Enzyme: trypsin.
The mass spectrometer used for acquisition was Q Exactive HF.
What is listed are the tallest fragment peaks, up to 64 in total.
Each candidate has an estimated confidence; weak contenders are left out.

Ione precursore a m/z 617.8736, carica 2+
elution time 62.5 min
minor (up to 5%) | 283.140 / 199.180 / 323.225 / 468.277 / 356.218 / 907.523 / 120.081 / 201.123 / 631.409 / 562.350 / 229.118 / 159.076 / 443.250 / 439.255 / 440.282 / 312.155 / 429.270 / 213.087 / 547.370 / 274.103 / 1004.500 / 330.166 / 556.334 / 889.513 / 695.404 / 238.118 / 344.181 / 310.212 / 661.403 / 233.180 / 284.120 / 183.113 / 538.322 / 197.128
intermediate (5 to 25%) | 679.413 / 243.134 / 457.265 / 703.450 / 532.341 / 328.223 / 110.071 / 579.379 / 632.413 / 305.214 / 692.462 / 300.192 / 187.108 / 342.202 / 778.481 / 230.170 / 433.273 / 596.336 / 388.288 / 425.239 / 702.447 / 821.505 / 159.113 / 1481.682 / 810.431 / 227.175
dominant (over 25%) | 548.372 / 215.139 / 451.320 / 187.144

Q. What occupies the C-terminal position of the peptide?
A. Lysine (K)

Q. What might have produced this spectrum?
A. TLIEVMPK[TMTpro] (prob. 99%)

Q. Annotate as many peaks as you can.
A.
| m/z | ion |
|---|---|
| 187.144 | a2+ |
| 197.128 | b2-H2O+ |
| 199.180 | int LI-CO |
| 201.123 | int EV-CO |
| 215.139 | b2+ |
| 227.175 | int LI |
| 229.118 | int EV |
| 243.134 | int IE |
| 305.214 | whole tag |
| 310.212 | b3-H2O+ |
| 328.223 | b3+ |
| 342.202 | int IEV |
| 356.218 | int LIE |
| 429.270 | a4+ |
| 439.255 | b4-H2O+ |
| 451.320 | y1+ |
| 457.265 | b4+ |
| 538.322 | b5-H2O+ |
| 548.372 | y2+ |
| 556.334 | b5+ |
| 661.403 | y3-H2O+ |
| 679.413 | y3+ |
| 778.481 | y4+ |
| 889.513 | y5-H2O+ |
| 907.523 | y5+ |